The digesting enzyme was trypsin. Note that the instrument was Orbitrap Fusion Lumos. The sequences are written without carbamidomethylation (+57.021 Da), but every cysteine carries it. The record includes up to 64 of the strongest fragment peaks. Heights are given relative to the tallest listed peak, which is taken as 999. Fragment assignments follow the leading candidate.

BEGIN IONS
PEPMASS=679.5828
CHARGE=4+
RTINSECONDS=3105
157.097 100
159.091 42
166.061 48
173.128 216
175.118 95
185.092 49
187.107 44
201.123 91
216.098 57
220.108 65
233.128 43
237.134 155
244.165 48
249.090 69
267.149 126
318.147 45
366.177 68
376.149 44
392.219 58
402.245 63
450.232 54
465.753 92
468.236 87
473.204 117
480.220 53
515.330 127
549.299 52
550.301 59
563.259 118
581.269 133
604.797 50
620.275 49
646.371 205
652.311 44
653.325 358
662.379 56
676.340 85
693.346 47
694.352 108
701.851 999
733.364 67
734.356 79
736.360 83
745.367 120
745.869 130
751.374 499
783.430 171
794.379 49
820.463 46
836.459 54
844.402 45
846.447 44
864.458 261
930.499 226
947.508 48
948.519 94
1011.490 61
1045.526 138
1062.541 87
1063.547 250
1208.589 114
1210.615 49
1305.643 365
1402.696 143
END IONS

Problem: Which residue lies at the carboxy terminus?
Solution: Arginine (R).

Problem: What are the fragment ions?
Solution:
| m/z | ion |
|---|---|
| 175.118 | y1 |
| 402.245 | y3 |
| 515.330 | y4 |
| 646.371 | y5 |
| 783.430 | y6 |
| 392.219 | y6++ |
| 930.499 | y7 |
| 465.753 | y7++ |
| 1045.526 | y8 |
| 1208.589 | y9 |
| 604.797 | y9++ |
| 1305.643 | y10 |
| 653.325 | y10++ |
| 1402.696 | y11 |
| 701.851 | y11++ |
| 468.236 | y11+++ |
| 745.367 | y12++ |
| 864.458 | b8 |
| 1011.490 | b9 |
| 736.360 | y12-H2O++ |
| 844.402 | y14-NH3++ |
| 846.447 | b8-H2O |
| 836.459 | a8 |
| 157.097 | int. GV |
| 185.092 | int. SP |
| 216.098 | int. NT |
| 249.090 | int. M(ox)T |
| 376.149 | int. PYD |
| 473.204 | int. PPYD |
| 620.275 | int. PPYDF |
| 745.869 | y12++ isotope |

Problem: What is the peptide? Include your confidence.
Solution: LHENTIGVM(ox)TNSPPYDFHMLNLR
Probability: 0.99
Competing matches: none close
Likely also present: FFDGDLLVSTSR [z=2] - y4 450.232, y5 549.299, y6 662.379, y10 1062.541